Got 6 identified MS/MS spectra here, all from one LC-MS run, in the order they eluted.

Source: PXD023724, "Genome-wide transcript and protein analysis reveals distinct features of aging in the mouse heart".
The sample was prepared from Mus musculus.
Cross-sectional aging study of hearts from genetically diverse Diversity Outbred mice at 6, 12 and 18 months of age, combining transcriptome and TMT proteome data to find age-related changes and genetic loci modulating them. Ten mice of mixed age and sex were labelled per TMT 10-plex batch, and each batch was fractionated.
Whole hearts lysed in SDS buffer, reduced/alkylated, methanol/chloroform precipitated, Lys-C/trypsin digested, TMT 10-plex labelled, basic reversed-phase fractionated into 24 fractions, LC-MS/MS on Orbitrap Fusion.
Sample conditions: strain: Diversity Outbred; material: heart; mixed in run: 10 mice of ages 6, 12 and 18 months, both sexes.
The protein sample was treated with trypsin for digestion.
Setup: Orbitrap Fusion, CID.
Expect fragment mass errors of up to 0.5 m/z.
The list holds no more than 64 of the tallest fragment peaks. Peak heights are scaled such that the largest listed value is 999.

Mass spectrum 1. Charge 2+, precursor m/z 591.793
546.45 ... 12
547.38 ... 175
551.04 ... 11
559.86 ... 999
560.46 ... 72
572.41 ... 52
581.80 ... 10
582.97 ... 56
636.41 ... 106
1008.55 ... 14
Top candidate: (tmt)-AMDNM(ox)TVR
Match confidence: 0.90
Modifications: a TMT 6/10/11-plex tag on the N-terminus and oxidation on M5
Matched intensity: 23%
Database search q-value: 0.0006
Annotation: 636.41: y(5)+, 547.38: b(3)+, 1008.55: b(7)+, 582.97: prec-H2O++

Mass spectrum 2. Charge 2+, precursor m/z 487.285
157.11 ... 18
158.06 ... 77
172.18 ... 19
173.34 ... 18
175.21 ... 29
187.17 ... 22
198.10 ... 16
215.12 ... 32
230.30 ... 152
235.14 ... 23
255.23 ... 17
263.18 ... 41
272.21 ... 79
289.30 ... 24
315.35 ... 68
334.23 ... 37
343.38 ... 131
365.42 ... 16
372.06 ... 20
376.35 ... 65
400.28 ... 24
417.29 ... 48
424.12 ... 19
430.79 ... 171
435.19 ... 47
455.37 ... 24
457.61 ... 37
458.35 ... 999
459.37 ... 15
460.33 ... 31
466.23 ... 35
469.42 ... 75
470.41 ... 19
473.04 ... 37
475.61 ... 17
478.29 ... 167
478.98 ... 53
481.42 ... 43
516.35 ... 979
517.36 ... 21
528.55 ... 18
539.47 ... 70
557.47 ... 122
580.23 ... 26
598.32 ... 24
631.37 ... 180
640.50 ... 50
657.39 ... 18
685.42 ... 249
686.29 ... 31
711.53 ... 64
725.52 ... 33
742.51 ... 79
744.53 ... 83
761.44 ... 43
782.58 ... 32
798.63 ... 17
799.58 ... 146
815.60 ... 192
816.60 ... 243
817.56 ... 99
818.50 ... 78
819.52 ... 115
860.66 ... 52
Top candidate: (tmt)-IDVQGGR
Match confidence: 0.99
Modifications: a TMT 6/10/11-plex tag on the N-terminus
Matched intensity: 61%
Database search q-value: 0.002
Annotation: 175.21: y(1)+, 289.30: y(3)+, 417.29: y(4)+, 516.35: y(5)+, 631.37: y(6)+, 343.38: b(1)+, 458.35: b(2)+, 557.47: b(3)+, 685.42: b(4)+, 742.51: b(5)+, 799.58: b(6)+, 215.12: y(2)-NH3+, 272.21: y(3)-NH3+, 400.28: y(4)-NH3+, 539.47: b(3)-H2O+, 725.52: b(5)-NH3+, 782.58: b(6)-NH3+, 315.35: a(1)+, 478.29: prec-H2O++, 459.37: b(2)+ isotope, 517.36: y(5)+ isotope, 686.29: b(4)+ isotope

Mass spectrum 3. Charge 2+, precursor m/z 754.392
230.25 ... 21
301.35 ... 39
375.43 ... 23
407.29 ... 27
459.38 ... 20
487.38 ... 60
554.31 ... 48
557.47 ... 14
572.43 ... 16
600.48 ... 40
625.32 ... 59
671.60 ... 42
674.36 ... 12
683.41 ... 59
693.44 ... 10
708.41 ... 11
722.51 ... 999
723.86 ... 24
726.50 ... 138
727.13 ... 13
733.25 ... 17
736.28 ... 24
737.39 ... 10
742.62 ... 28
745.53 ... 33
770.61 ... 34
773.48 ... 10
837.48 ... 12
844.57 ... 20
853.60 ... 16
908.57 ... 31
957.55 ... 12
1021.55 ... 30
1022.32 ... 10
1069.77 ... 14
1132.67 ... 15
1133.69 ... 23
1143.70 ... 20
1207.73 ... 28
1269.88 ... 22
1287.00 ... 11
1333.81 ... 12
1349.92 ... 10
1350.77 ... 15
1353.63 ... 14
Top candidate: (tmt)-AWIAVM(ox)SEAER
Match confidence: 0.99
Modifications: a TMT 6/10/11-plex tag on the N-terminus and oxidation on M6
Matched intensity: 18%
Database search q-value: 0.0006
Annotation: 375.43: y(3)+, 908.57: y(8)+, 1021.55: y(9)+, 1207.73: y(10)+, 301.35: b(1)+, 600.48: b(3)+, 671.60: b(4)+, 770.61: b(5)+, 1133.69: b(8)+, 1333.81: b(10)+, 459.38: a(2)+, 742.62: a(5)+, 745.53: prec-H2O++

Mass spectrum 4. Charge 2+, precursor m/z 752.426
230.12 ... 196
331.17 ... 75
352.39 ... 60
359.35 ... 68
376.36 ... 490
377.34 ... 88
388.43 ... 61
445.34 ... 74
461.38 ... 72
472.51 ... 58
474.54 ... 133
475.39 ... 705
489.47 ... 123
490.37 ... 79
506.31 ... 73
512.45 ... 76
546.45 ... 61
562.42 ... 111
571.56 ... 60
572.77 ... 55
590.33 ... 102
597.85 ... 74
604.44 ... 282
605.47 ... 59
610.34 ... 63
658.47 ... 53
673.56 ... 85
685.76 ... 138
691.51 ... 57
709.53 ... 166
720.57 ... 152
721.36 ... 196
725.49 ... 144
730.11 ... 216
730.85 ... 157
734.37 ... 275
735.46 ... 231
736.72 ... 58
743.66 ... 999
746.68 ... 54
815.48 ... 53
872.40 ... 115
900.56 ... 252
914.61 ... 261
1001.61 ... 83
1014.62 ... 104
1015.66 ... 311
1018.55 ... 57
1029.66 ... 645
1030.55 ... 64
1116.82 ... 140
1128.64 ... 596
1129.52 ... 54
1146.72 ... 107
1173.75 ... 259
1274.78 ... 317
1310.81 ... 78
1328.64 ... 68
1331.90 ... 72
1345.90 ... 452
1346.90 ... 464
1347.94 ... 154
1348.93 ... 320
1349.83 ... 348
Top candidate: (tmt)-TGTTYFEVK(tmt)
Match confidence: 0.99
Modifications: a TMT 6/10/11-plex tag on the N-terminus and a TMT 6/10/11-plex tag on K9
Matched intensity: 52%
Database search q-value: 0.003
Annotation: 376.36: y(1)+, 475.39: y(2)+, 604.44: y(3)+, 914.61: y(5)+, 1015.66: y(6)+, 1116.82: y(7)+, 1173.75: y(8)+, 331.17: b(1)+, 388.43: b(2)+, 489.47: b(3)+, 590.33: b(4)+, 900.56: b(6)+, 1029.66: b(7)+, 1128.64: b(8)+, 359.35: y(1)-NH3+, 461.38: a(3)+, 562.42: a(4)+, 725.49: a(5)+, 1001.61: a(7)+, 743.66: prec-H2O++, 377.34: y(1)+ isotope, 605.47: y(3)+ isotope, 1030.55: b(7)+ isotope, 1129.52: b(8)+ isotope

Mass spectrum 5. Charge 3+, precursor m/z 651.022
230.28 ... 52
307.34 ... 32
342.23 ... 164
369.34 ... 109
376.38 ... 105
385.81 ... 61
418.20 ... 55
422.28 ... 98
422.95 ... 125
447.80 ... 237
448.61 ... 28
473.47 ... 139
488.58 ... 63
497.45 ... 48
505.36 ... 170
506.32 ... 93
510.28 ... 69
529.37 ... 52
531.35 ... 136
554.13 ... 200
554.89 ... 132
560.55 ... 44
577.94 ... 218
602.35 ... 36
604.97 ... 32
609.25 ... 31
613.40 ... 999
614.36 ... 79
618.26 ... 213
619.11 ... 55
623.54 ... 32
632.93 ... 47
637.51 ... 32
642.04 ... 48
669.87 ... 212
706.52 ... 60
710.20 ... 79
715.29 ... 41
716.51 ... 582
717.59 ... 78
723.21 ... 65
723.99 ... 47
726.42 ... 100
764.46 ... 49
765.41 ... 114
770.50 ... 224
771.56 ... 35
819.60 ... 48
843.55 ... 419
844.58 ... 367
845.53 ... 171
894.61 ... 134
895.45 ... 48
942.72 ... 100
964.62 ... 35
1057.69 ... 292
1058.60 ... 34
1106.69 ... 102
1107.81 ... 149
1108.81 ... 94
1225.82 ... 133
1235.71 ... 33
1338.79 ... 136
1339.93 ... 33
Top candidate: (tmt)-IYPLPEDPAIPM(ox)PPR
Match confidence: 0.99
Modifications: a TMT 6/10/11-plex tag on the N-terminus and oxidation on M12
Matched intensity: 50%
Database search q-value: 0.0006
Annotation: 369.34: y(3)+, 613.40: y(5)+, 307.34: y(5)++, 726.42: y(6)+, 894.61: y(8)+, 447.80: y(8)++, 505.36: y(9)++, 1235.71: y(11)+, 618.26: y(11)++, 716.51: b(4)+, 942.72: b(6)+, 1057.69: b(7)+, 529.37: b(7)++, 577.94: b(8)++, 1225.82: b(9)+, 1338.79: b(10)+, 669.87: b(10)++, 614.36: y(5)+ isotope, 717.59: b(4)+ isotope, 895.45: y(8)+ isotope, 1058.60: b(7)+ isotope, 1339.93: b(10)+ isotope

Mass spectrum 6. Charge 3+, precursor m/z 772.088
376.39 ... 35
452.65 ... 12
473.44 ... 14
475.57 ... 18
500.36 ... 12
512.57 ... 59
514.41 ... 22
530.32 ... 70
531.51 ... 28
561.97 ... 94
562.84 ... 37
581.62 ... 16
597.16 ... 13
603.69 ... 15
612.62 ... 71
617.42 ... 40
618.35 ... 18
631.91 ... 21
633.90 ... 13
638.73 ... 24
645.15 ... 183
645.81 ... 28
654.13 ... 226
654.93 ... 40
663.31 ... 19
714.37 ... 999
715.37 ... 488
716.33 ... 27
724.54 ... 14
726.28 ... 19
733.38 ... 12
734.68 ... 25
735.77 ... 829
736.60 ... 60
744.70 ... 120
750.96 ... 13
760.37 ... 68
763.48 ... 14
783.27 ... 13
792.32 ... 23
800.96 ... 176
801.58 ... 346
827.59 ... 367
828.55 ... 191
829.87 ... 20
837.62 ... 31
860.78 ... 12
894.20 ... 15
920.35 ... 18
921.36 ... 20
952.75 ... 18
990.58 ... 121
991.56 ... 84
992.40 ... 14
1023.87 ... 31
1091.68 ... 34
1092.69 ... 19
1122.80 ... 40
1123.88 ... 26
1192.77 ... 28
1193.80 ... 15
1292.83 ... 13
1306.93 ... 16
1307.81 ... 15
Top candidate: (tmt)-GVQPLLDAVTTYLPSPEER
Match confidence: 0.99
Modifications: a TMT 6/10/11-plex tag on the N-terminus
Matched intensity: 75%
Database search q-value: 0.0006
Annotation: 530.32: y(4)+, 617.42: y(5)+, 714.37: y(6)+, 827.59: y(7)+, 990.58: y(8)+, 1091.68: y(9)+, 1192.77: y(10)+, 514.41: b(3)+, 837.62: b(6)+, 1023.87: b(8)+, 1122.80: b(9)+, 561.97: b(9)++, 612.62: b(10)++, 744.70: b(12)++, 800.96: b(13)++, 654.13: b(11)-H2O++, 735.77: b(12)-H2O++, 531.51: y(4)+ isotope, 618.35: y(5)+ isotope, 715.37: y(6)+ isotope, 828.55: y(7)+ isotope, 991.56: y(8)+ isotope, 1092.69: y(9)+ isotope, 1123.88: b(9)+ isotope, 1193.80: y(10)+ isotope